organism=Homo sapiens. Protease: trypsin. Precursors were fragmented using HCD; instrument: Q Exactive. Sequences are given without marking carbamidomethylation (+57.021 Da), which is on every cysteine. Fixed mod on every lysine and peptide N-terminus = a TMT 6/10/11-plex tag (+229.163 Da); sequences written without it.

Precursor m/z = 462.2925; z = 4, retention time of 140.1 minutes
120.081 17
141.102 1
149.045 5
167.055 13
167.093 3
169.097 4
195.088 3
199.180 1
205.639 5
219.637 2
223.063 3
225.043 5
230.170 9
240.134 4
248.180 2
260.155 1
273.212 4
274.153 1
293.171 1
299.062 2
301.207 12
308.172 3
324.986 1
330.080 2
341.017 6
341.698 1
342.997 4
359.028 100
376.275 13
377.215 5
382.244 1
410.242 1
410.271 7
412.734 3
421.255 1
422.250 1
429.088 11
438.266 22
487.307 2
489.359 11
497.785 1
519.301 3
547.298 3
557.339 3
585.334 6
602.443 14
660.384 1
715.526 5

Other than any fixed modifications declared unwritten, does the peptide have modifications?
No, nothing to report.

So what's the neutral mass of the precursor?
1845.141 Da, which is the difference m/z − 1.00728 multiplied by 4.

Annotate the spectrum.
y1 +K = 376.28, y2 +I = 489.36, y3 +L = 602.44, y4 +I = 715.53, b1 +A = 301.21, b2 +H = 438.27, b2^2 = 219.64, b3 +F = 585.33, b3^2 = 293.17, b4^2 +P = 341.70, b5^2 +A = 377.22, b6^2 +A = 412.73, b8^2 +LG = 497.79, a1 = 273.21, a2 = 410.27, a3 = 557.34, int. PAA = 240.13, int. LGH = 308.17, int. PAALG = 410.24, int. LGHI = 421.26, int. PAALGH = 547.30, imm. F = 120.08, tag ion = 230.17

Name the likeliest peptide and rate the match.
1. AHFPAALGHILIK, probability 0.99

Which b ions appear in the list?
b1, b2, b3, b4, b5, b6 and b8.

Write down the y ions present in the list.
y1, y2, y3 and y4.